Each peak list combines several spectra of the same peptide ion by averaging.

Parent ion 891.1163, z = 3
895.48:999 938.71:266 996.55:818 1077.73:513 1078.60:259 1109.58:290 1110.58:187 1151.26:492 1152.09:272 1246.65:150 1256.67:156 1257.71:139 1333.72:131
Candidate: LEQFYDFFTFSHLTPPLHYIR
Confidence: 0.90
Monoisotopic mass: 2670.3271 Da; Matched intensity: 82%; Order not shown by the fragments: L1-Q3, Y5-D6, F7-F10, P15-R21
Marked peaks:
* 895.48 = y7
* 938.71 = y15 2+
* 996.55 = y8
* 1077.73 = y17 2+
* 1109.58 = y9
* 1110.58 = y9 isotope
* 1151.26 = y18 2+
* 1246.65 = y10
* 1333.72 = y11

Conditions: The sample was prepared from Zea mays. These are HCD spectra. Low-resolution MS/MS; allow 0.5 m/z on fragment masses.